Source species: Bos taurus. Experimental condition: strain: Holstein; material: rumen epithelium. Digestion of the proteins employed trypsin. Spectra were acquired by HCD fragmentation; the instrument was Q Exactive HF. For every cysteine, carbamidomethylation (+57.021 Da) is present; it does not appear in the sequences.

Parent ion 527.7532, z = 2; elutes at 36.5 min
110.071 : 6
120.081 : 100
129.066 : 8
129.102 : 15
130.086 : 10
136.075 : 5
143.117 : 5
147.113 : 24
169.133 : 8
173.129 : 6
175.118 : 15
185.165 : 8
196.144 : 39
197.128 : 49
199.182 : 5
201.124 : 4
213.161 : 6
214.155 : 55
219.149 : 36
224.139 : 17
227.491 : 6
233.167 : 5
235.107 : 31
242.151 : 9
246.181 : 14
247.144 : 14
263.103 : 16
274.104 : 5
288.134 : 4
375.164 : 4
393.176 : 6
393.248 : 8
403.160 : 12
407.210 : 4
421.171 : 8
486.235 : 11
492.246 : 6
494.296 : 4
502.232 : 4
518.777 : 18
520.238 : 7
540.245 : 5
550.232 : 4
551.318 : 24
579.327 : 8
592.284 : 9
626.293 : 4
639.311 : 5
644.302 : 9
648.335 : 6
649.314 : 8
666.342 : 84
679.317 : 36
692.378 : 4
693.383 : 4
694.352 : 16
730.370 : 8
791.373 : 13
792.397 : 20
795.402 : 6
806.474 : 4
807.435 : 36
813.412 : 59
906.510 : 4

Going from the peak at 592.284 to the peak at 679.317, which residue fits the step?
The interval measures 87.033 and matches serine (S), residue mass 87.032.

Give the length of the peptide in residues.
Peptide length = 9 residues.

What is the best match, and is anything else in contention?
#1 DFLSCVSAR 98%

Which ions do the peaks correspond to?
  120.081 immonium F
  679.317 y6
  235.107 a2
  792.397 y7
  263.103 b2
  175.118 y1
  592.284 y5
  288.134 y5-NH3(2+)